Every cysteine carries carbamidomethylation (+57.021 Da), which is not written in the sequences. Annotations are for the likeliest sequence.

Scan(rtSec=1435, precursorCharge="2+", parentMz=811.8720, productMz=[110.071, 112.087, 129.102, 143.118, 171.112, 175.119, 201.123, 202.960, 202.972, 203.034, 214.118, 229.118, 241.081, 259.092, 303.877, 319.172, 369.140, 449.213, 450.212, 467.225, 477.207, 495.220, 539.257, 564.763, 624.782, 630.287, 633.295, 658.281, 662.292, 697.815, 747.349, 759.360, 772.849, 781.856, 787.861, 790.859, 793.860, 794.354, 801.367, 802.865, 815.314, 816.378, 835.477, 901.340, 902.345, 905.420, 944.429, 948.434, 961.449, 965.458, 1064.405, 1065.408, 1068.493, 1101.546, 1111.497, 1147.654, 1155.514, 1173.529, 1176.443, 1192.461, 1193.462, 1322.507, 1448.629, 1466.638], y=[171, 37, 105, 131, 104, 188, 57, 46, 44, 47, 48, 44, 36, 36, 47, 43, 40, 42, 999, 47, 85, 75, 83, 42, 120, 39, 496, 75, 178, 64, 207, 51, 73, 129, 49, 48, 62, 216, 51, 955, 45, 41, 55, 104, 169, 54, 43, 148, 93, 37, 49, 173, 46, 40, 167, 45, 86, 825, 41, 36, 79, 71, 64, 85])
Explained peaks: y(1) +R = 175.119, y(3) +GS = 319.172, y(4) +M = 450.212, y(6) +PD = 662.292, y(8) +FR = 965.458, y(9)^2 +Y = 564.763, y(10)^2 +H = 633.295, y(11)^2 +E = 697.815, y(12)^2 +V = 747.349, b(2) +EV = 229.118, b(4) +EH = 495.220, b(5) +Y = 658.281, b(7) +FR = 961.449, b(9) +PD = 1173.529, b(12) +MGS = 1448.629, y(7)-17 = 801.367, y(8)-17 = 948.434, y(9)-17 = 1111.497, y(10)-17^2 = 624.782, b(4)-18 = 477.207, b(7)-17 = 944.429, b(9)-18 = 1155.514, a(2) = 201.123, a(4) = 467.225, a(5) = 630.287, prec-18^2 = 802.865, imm. H = 110.071, imm. R-17 = 112.087
Candidates: {"EVEHYFRPDMGSR": 0.99}
Precursor mass error: -0.8 ppm
Share of listed intensity explained: 68%
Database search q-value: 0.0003
Observed mass: 1621.729 Da

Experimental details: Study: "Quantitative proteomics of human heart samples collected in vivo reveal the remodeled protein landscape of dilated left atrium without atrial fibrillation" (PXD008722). Sample from Homo sapiens. Experimental condition: material: right atrium biopsy; clinical group: mitral valve regurgitation; fraction: 10. The proteins were cleaved with trypsin. Recorded with HCD fragmentation (instrument: Q Exactive).